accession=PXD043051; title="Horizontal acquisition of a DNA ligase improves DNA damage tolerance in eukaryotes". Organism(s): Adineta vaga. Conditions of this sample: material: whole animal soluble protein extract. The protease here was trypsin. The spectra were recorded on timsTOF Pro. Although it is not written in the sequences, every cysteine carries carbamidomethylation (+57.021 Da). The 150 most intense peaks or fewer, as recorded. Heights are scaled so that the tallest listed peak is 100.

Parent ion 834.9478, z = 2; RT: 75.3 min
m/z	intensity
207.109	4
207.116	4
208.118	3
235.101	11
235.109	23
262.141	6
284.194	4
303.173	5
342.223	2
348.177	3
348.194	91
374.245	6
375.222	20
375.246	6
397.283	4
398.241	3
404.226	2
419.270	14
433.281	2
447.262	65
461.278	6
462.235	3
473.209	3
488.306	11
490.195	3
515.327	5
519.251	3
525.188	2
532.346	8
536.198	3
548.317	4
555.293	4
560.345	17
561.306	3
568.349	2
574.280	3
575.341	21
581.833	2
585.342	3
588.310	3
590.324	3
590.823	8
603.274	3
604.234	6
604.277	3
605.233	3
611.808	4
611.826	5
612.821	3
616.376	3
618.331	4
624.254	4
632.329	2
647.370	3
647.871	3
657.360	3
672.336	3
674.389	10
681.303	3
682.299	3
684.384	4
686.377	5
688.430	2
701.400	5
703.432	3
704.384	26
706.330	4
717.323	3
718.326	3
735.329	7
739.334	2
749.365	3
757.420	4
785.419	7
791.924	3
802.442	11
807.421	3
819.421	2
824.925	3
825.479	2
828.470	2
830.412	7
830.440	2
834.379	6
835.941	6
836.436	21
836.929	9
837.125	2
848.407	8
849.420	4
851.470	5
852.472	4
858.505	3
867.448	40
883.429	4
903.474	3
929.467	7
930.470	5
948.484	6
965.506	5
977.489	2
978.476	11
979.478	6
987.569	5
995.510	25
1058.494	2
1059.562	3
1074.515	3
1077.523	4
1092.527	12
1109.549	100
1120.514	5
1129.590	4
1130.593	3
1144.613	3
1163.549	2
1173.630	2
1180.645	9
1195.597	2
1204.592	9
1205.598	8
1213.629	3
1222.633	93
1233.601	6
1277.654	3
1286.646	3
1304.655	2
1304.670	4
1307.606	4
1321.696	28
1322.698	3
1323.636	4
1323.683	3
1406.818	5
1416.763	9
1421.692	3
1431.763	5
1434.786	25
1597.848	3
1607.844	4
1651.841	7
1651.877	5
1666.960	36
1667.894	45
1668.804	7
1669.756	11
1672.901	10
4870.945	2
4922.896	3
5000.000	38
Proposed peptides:
  AYLVINQYESILDK | 99%
Modifications: none | Error: +2.4 ppm | Explained intensity: 54% | Cleavages seen: 12 of 13 | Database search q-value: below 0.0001 | Neutral mass: 1667.881 Da
Matched peaks: 1109.549 -> y9; 1222.633 -> y10; 348.194 -> b3; 447.262 -> b4; 867.448 -> y7; 1321.696 -> y11; 704.384 -> y6; 1434.786 -> y12; 995.510 -> y8; 235.109 -> b2; 575.341 -> y5; 375.222 -> y3; 560.345 -> b5; 1092.527 -> y9-NH3; 488.306 -> y4; 978.476 -> y8-NH3; 802.442 -> b7; 674.389 -> b6; 1416.763 -> y12-H2O; 532.346 -> a5; 785.419 -> b7-NH3; 979.478 -> y8-NH3 M+1; 948.484 -> b8-NH3; 262.141 -> y2; 611.826 -> y10++; 686.377 -> y6-H2O; 965.506 -> b8; 207.116 -> a2; 1077.523 -> b9-NH3; 1304.670 -> y11-NH3; 1597.848 -> y13; 1322.698 -> y11 M+1; 1277.654 -> b11-NH3; 657.360 -> b6-NH3; 977.489 -> y8-H2O